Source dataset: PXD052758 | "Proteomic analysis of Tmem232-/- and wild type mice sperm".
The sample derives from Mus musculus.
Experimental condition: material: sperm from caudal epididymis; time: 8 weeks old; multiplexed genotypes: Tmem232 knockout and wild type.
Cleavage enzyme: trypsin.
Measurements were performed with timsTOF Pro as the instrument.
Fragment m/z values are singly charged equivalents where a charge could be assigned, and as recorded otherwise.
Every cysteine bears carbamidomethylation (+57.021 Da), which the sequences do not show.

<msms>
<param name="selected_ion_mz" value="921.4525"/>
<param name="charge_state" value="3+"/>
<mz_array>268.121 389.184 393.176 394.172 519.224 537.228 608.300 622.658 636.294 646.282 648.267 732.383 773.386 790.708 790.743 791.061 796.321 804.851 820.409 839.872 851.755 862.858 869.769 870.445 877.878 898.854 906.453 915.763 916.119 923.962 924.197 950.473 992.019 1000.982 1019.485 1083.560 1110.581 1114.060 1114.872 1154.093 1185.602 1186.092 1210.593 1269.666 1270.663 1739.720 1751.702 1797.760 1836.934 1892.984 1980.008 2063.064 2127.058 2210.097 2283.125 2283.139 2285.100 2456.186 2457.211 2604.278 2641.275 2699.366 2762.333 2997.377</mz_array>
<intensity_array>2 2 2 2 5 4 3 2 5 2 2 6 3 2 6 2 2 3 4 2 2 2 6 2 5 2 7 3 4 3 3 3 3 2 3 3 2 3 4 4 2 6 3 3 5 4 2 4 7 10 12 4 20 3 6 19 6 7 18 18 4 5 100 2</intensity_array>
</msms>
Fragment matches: y6 (732.383) | y9 +THL (1083.560) | y11 +SV (1269.666) | y18 (1892.984) | y19 +S (1980.008) | y20 +M[Oxidation] (2127.058) | y22 +GV (2283.139) | y23 2+ +S (1185.602) | y24 +S (2457.211) | y25 +F (2604.278) | b4 (393.176) | b6 +SG (537.228) | b7 +V (636.294) | b6-H2O (519.224) | a7 (608.300) | precursor-NH3 3+ (915.763) | precursor (2762.333) | y11 13C (1270.663)
First choice: SAFSSGVM[Oxidation]SGTGSALHSVTHLLESVER
How sure: fairly confident, 90%
Modified residues: oxidation on M8
Theoretical neutral mass: 2761.3341 Da
Mass error: +0.6 ppm
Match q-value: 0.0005
Protein match: Testis-expressed protein 44 (Tex44, Q9DA60)
Protein's organism: Mus musculus
Measured neutral mass: 2761.336 Da